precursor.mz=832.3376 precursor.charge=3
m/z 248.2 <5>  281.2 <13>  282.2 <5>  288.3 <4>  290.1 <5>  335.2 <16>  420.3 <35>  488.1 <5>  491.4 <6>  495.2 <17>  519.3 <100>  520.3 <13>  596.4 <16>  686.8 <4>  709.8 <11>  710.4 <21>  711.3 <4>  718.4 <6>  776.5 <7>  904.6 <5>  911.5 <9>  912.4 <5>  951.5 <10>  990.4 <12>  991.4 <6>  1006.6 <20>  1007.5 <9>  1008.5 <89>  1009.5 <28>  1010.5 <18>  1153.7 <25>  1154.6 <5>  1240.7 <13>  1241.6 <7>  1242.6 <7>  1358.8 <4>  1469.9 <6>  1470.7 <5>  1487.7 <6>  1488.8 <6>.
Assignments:
519.3 → b2
1008.5 → y8
420.3 → b1
1009.5 → y8 M+1
1153.7 → b7
710.4 → y5
1006.6 → b6
495.2 → y3
335.2 → y2
596.4 → y4
520.3 → b2 M+1
1240.7 → b8
911.5 → y7
1007.5 → b6 M+1
776.5 → b4
1241.6 → b8 M+1
491.4 → a2
1487.7 → b10
1488.8 → b10 M+1
248.2 → y3^2
912.4 → y7 M+1
1154.6 → b7 M+1
711.3 → y5 M+1
Leading candidate: (itraq8)-DVPC(cam)DDFSSC(cam)PSNNTC(cam)C(cam)R
How sure: confident, 99%
Not ruled out: none
Chemical formula: C90[13C]7H151N30[15N]O38S4 | Calculated mass: 2493.9924 Da | Precursor error: -0.6 ppm | Explained intensity: 78% | Bond coverage: 12 of 17 | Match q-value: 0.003 | Measured neutral mass: 2493.991 Da | Termini: one end was not made by the enzyme

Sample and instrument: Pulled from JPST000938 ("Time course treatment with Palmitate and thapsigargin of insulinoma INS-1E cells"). Biological source: Rattus rattus. Sample conditions: material: INS-1E insulinoma cells; strain: INS-1E. Digestion: trypsin. Recorded with CID fragmentation (instrument: LTQ Orbitrap Velos). Fragment masses are of low resolution, good to about 0.5 m/z.